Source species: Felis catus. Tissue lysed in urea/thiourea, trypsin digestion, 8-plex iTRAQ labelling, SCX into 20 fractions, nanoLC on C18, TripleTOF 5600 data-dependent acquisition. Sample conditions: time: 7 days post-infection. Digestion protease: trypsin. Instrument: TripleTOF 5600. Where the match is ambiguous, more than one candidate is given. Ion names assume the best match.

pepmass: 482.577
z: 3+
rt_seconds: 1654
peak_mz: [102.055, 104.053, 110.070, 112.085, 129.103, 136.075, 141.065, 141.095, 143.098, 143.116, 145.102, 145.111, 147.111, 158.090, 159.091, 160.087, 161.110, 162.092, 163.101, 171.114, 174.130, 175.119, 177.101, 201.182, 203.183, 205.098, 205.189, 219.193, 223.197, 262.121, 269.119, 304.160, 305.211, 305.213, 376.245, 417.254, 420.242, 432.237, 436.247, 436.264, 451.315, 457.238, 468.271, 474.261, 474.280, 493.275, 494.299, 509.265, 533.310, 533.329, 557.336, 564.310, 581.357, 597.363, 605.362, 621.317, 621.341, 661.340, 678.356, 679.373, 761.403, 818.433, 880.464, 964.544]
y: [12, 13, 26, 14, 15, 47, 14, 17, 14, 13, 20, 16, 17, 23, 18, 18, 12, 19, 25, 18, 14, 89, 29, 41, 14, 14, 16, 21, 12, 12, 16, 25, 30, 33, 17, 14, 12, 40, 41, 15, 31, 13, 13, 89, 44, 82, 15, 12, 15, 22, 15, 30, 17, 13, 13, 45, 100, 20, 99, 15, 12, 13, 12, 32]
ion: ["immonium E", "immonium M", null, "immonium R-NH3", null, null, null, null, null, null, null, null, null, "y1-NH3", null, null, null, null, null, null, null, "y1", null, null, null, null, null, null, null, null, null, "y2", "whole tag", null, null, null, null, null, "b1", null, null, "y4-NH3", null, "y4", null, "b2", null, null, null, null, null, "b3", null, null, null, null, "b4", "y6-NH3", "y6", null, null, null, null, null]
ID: (itraq8)-MGAGM(ox)GFGLER
Probability correct: 0.99
Mods: an iTRAQ 8-plex tag on the N-terminus and oxidation on M5; Chemical formula: C54[13C]7H100N17[15N]O18S2; Theoretical neutral mass: 1444.7110 Da; Explained intensity: 41%; Bond coverage: 8 of 10; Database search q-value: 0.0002; Precursor neutral mass: 1444.709 Da; Residues the ladder does not order: G6-F7, G8-L9